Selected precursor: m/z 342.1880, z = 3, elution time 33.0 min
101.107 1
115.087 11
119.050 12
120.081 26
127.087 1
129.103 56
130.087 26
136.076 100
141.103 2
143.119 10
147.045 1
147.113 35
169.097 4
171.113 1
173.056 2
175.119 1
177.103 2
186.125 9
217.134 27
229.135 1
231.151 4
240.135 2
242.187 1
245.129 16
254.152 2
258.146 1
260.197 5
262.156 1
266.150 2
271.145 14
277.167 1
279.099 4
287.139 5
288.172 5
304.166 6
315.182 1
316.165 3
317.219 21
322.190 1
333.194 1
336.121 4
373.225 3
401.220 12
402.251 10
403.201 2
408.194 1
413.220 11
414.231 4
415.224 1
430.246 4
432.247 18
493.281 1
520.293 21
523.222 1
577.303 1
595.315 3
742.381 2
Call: GKPFYDGLK, near certain, 99%
PTMs: none
Chemical formula: C49H73N11O13
Error: +3.2 ppm
Matched intensity: 78%
Backbone bonds with an ion: 7 of 8
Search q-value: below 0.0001
Order not fixed by the main ion series: G1-K2
Identified fragments: imm(K) at 101.107, imm(F) at 120.081, y1-H2O at 129.103, y1-NH3 at 130.087, imm(Y) at 136.076, internal GL-CO at 143.119, y1 at 147.113, b2-NH3 at 169.097, internal GL at 171.113, internal DG at 173.056, b2 at 186.125, internal PF-CO at 217.134, y2-H2O at 242.187, internal PF at 245.129, y2 at 260.197, b3-NH3 at 266.150, internal YD at 279.099, y3 at 317.219, internal YDG at 336.121, internal KPF at 373.225, a4 at 402.251, internal PFY at 408.194, b4-NH3 at 413.220, y4-H2O at 414.231, y4-NH3 at 415.224, b4 at 430.246, y4 at 432.247, internal PFYD at 523.222, y5-H2O at 577.303, y5 at 595.315, y6 at 742.381

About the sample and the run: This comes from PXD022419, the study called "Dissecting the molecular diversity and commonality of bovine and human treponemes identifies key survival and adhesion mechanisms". Sample conditions: material: cell pellet. For digestion, trypsin was used. Spectra from Q Exactive.